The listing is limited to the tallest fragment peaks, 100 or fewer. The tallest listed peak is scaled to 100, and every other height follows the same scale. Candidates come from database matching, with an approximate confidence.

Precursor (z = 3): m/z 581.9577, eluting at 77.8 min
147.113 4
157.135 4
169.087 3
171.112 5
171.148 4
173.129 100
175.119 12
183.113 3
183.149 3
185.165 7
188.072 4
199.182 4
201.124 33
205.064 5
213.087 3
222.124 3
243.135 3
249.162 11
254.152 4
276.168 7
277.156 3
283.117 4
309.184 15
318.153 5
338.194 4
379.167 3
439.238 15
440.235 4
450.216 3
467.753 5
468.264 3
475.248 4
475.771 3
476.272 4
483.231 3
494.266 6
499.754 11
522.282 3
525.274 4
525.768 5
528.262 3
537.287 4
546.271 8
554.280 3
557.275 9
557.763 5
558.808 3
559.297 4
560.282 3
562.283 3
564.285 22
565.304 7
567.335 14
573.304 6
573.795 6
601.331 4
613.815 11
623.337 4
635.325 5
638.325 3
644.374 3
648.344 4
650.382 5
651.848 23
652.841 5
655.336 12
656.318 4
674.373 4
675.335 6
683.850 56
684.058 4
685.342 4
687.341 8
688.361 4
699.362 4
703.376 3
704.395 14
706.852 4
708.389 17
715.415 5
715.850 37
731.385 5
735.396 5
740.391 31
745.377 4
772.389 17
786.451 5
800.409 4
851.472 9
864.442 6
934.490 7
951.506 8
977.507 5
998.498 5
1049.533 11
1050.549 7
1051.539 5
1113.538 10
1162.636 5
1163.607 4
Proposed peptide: SIIGM[+15.9949]IDM[+15.9949]FHKYTR
Confidence: 0.99
Molecular formula: C77H122N20O22S2; Theoretical neutral mass: 1742.8484 Da; Mass error: +1.6 ppm; Neutral mass: 1742.851 Da; Residues the ladder does not order: S1-I2
Interpreted peaks: a2 173.129; y1 175.119; b2-H2O 183.113; b2 201.124; y2 276.168; int. IGM[+15.9949] 318.153; y3 439.238; y7-CH4SO++ 467.753; y7++ 499.754; y8++ 557.275; y4 567.335; y9++ 613.815; y10++ 687.341; y5 704.395; y11++ 715.850; y12++ 772.389; y6 851.472; y7 998.498; y8-CH4SO 1049.533; y8 1113.538

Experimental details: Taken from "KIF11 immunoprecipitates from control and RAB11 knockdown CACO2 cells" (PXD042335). The sample was taken from Homo sapiens. Sample conditions: strain: Caco2; material: cell lysate immunoprecipitate. Proteins were subjected to digestion with trypsin. Measured on Q Exactive HF (HCD).